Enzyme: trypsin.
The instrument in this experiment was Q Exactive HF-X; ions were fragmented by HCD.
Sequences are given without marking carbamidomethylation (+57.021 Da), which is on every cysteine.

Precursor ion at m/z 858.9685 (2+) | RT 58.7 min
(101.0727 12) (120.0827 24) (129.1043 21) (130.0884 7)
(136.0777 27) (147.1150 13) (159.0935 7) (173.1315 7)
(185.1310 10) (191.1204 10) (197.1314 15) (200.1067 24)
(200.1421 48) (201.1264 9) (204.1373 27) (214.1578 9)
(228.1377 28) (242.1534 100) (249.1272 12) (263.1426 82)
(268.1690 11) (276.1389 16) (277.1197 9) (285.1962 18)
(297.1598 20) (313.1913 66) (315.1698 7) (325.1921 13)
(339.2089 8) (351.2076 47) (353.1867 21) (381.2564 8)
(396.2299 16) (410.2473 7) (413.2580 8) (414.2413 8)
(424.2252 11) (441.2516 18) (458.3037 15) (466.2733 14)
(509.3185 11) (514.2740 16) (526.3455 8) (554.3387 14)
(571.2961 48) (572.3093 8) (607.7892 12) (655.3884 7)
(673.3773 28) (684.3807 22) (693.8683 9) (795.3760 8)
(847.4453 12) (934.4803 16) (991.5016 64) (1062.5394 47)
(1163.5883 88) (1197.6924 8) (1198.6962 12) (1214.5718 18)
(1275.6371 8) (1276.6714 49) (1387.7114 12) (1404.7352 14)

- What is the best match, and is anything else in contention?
  #1 GALAQLTAGSYLGYFGK	strong

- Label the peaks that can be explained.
  a2 101.0727
immonium F 120.0827
y1-H2O 129.1043
y1-NH3 130.0884
immonium Y 136.0777
y1 147.1150
internal AL 185.1310
internal AQ 200.1067
y2 204.1373
a3 214.1578
b3 242.1534
a4 285.1962
b4 313.1913
y3 351.2076
a5 413.2580
internal AQLT 414.2413
b5-NH3 424.2252
b5 441.2516
y4 514.2740
a6 526.3455
b6 554.3387
y5 571.2961
b7 655.3884
y6 684.3807
y13-H2O^2 693.8683
y7 847.4453
y8 934.4803
y9 991.5016
y10 1062.5394
y11 1163.5883
y12 1276.6714
y13-NH3 1387.7114
y13 1404.7352

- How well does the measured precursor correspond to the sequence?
  The m/z should be 858.9514 in theory, so the error is +19.9 ppm.

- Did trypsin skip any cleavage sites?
  The peptide contains none.

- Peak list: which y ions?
  y1, y2, y3, y4, y5, y6, y7, y8, y9, y10, y11, y12 and y13.

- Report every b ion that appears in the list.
  b3, b4, b5, b6 and b7.